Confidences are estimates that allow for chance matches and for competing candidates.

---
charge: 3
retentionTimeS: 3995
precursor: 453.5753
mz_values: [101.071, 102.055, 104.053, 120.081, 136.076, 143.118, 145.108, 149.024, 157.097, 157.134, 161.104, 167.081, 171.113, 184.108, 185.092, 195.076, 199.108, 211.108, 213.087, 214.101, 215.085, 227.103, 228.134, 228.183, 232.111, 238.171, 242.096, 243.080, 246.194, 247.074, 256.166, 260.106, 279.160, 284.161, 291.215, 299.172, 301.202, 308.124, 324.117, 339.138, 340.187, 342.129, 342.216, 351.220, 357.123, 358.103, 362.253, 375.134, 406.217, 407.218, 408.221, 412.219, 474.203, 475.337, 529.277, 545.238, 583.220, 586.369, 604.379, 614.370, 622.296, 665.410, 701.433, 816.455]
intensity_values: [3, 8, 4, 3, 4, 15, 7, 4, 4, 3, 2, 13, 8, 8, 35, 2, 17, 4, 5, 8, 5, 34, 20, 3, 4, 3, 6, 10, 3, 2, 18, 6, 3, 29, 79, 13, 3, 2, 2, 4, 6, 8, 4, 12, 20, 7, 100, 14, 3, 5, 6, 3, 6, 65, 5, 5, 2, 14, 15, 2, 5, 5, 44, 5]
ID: (ac)-AAVQMDPELAK(itraq4)
Conf.: high
Mods: acetylation on the N-terminus and an iTRAQ 4-plex tag on K11
Molecular formula: C56[13C]3H99N14[15N]O19S
Theoretical neutral mass: 1357.7033 Da
Mass error: +0.5 ppm
Bonds covered: 9 of 10
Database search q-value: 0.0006
Taxon: Homo sapiens
Precursor neutral mass: 1357.704 Da
What each peak is:
- 101.071: imm Q
- 102.055: imm E
- 104.053: imm M
- 143.118: internal-AV-CO
- 157.097: a2
- 167.081: b2-H2O
- 171.113: internal-AV
- 185.092: b2
- 199.108: internal-PE-CO
- 213.087: internal-DP
- 227.103: internal-PE
- 228.134: internal-VQ
- 232.111: internal-QM-CO
- 238.171: y3^2+
- 247.074: internal-MD
- 256.166: a3
- 260.106: internal-QM
- 284.161: b3
- 291.215: y1
- 299.172: internal-AVQ
- 324.117: internal-DPE-H2O
- 340.187: internal-PEL
- 342.129: internal-DPE
- 342.216: y5-H2O^2+
- 351.220: y5^2+
- 362.253: y2
- 375.134: internal-QMD
- 412.219: b4
- 474.203: internal-VQMD
- 475.337: y3
- 529.277: y8-H2O^2+
- 586.369: y4-H2O
- 604.379: y4
- 701.433: y5
- 816.455: y6

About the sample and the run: The sample analysed here came from Homo sapiens. The sample: strain: HCT116; material: cells; health: colorectal cancer; itraq mix: metastatic clone (116, 117) vs non-metastatic parent clone (114, 115). Cleaved with trypsin. Which instrument? LTQ Orbitrap Velos.